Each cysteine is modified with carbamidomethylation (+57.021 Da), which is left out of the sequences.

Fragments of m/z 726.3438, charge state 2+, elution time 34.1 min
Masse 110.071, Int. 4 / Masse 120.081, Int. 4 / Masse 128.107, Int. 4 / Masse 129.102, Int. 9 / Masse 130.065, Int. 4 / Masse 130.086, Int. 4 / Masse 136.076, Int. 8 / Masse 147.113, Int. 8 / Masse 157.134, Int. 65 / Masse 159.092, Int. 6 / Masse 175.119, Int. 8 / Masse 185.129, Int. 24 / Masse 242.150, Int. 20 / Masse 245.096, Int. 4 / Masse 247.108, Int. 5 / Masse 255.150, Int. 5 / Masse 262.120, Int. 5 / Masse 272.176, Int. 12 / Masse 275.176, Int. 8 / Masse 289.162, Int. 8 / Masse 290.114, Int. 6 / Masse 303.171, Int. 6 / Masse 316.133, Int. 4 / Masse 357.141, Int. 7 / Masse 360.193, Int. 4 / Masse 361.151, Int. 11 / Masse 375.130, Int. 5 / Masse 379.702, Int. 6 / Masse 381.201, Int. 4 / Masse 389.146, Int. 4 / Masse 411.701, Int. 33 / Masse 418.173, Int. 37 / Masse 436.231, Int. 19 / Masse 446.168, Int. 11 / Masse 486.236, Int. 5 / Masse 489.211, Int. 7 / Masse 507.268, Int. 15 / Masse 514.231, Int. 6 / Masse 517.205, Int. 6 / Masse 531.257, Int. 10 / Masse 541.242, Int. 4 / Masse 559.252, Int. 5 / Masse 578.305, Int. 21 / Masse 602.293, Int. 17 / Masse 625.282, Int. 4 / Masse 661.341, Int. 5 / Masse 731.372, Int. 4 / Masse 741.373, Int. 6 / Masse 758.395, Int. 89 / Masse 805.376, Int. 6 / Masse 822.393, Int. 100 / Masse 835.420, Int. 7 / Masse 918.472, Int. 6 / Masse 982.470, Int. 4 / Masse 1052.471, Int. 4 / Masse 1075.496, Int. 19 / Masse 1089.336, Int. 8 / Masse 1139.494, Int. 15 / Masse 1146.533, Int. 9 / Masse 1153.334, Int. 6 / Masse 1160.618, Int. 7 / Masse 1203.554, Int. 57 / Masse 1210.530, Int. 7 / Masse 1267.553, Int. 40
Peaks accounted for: y7 (822.393), y7-CH4SO (758.395), a2 (157.134), y12-CH4SO (1203.554), y12 (1267.553), y7++ (411.701), b2 (185.129), y5 (578.305), b3 (242.150), y3 (436.231), y10-CH4SO (1075.496), y10 (1139.494), y4 (507.268), y11-CH4SO (1146.533), y2 (289.162), y1 (175.119), immonium Y (136.076), y11 (1210.530), y7-CH4SO++ (379.702), y6-CH4SO (661.341), FN internal (262.120), AN(-nh3)GY internal (389.146), PM(ox) internal (245.096), PM(ox)A internal (316.133), immonium F (120.081)
Interpretation: ALGAN(-nh3)GYPM(ox)AAFNR (0.70)
Measured neutral mass: 1450.673 Da

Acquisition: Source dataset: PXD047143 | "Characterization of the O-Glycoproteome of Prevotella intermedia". The specimen is from Prevotella intermedia ATCC 25611 = DSM 20706. Cells lysed and fractionated; SDS-PAGE into 12 gel segments, in-gel trypsin digestion; Dionex UHPLC with Orbitrap Fusion Lumos, FAIMS, HCD/CID/ETD/EThcD. Sample conditions: strain: ATCC 25611. Protein cleavage by trypsin. Measured on Orbitrap Fusion Lumos.